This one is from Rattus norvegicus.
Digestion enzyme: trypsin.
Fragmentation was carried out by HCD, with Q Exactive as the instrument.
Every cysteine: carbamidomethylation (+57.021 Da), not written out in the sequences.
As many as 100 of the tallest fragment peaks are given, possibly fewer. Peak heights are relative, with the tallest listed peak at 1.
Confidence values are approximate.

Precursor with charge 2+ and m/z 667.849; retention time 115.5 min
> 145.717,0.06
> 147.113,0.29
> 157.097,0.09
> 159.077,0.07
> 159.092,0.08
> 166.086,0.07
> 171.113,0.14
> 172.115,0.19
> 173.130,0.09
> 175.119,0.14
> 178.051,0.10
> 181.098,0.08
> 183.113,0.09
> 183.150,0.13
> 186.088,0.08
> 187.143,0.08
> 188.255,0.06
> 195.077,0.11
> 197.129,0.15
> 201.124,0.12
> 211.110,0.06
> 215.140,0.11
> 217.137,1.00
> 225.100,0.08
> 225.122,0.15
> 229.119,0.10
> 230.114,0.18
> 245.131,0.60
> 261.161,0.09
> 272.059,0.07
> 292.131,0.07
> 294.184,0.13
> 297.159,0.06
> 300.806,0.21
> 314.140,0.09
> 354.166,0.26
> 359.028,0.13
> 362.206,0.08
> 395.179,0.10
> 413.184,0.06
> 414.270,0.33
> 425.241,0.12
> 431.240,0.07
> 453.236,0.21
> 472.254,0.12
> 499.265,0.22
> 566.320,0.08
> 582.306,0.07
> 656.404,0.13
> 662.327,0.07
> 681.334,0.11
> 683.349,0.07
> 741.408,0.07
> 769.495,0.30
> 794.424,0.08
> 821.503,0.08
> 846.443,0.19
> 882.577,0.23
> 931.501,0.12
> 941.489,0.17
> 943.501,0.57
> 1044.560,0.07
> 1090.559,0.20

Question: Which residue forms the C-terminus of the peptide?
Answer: Lysine, written K.

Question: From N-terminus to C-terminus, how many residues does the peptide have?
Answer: 11 amino acid residues.

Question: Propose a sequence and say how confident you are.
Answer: MLFPSFIHSQK - firm

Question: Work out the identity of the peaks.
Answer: 217.14 [a2], 245.13 [b2], 943.50 [y8], 147.11 [y1], 499.27 [y4], 1090.56 [y9], 846.44 [y7], 472.25 [y8++], 362.21 [y3], 741.41 [y6-H2O], 582.31 [int. PSFIH]

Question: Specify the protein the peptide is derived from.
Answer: Catalase (Cat, P04762), residues 159 to 169.

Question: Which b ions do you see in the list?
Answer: b2.